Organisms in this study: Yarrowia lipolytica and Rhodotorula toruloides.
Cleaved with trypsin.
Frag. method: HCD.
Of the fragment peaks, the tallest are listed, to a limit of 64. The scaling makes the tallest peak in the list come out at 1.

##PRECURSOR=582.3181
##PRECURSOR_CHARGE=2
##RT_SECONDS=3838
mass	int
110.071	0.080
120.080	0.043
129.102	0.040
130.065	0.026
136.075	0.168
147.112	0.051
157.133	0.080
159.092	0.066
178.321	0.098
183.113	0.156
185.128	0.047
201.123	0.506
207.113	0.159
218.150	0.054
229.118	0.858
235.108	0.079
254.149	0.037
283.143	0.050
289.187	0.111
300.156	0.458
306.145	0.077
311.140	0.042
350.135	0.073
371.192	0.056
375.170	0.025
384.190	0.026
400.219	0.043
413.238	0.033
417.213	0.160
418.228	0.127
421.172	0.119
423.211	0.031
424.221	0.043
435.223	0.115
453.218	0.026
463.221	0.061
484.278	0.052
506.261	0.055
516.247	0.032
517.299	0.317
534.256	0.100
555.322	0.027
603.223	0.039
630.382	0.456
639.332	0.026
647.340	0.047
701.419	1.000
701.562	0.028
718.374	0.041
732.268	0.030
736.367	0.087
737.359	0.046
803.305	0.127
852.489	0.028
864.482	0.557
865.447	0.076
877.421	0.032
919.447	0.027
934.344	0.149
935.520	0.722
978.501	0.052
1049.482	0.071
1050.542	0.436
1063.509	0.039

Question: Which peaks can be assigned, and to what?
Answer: 147.112 (y1); 218.150 (y2); 289.187 (y3); 418.228 (y4); 517.299 (y5); 630.382 (y6); 701.419 (y7); 864.482 (y8); 935.520 (y9); 1050.542 (y10); 229.118 (b2); 300.156 (b3); 463.221 (b4); 534.256 (b5); 647.340 (b6); 129.102 (y1-H2O); 400.219 (y4-H2O); 516.247 (b5-H2O); 201.123 (a2); 435.223 (a4); 506.261 (a5); 157.133 (internal-AI-CO); 185.128 (internal-AI); 207.113 (internal-AY-CO); 235.108 (internal-AY); 306.145 (internal-AYA); 350.135 (internal-DAY); 371.192 (internal-VEAA); 413.238 (internal-AIVE); 421.172 (internal-DAYA); 136.075 (imm(Y))

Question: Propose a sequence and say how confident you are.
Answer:
1) LDAYAIVEAAK	99%

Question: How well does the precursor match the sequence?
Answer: theoretical_mz=582.3190; error=-1.5 ppm.